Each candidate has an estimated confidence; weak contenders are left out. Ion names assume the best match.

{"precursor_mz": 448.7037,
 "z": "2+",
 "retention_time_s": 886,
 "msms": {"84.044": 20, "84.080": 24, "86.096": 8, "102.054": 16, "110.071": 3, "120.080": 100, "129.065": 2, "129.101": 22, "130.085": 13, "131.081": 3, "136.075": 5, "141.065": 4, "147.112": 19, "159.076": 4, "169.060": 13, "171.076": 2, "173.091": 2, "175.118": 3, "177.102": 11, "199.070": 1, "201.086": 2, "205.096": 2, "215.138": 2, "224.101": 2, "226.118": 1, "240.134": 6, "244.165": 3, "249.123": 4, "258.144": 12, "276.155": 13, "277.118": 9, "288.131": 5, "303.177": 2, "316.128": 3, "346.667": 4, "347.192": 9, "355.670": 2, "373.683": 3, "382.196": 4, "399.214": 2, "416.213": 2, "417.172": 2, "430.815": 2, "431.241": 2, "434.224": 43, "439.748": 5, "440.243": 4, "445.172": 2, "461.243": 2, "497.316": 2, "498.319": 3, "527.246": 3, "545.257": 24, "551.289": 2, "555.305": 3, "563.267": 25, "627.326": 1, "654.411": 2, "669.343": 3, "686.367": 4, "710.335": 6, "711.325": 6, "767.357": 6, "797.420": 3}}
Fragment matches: y1 147.11, y2 276.16, y3 347.19, y4 434.22, y5 563.27, y6 710.34, y6(2+) 355.67, y7 767.36, y1-18 129.10, y1-17 130.09, y2-18 258.14, y4-18 416.21, y5-18 545.26, y6-18(2+) 346.67, b2-18 169.06, b3-18 316.13, b4-18 445.17, a1 102.05, a2 159.08, internal AE-28 173.09, internal GF-28 177.10, internal AE 201.09, internal GF 205.10, internal FE-28 249.12, internal FE 277.12, imm. E-18 84.04, imm. K-17 84.08, imm. F 120.08
Peptide matches:
  EGFESAEK (0.99)
Modifications: none
Molecular formula: C38H57N9O16
Theoretical neutral mass: 895.3923 Da
Error: +0.6 ppm
From protein: Synechocystis YCF37 (KIW84_024807, A0A9D5BD31)
Location: 90-97
Species: Pisum sativum
Precursor neutral mass: 895.393 Da
Residues whose order the peaks leave open: none

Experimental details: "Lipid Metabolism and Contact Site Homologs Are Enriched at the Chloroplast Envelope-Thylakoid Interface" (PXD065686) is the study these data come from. Derived from Lathyrus oleraceus. Conditions of this sample: material: chloroplast membrane fraction; extract: sucrose gradient membrane fraction, in-gel tryptic digest. Digestion: trypsin. The spectra were recorded on Orbitrap Eclipse.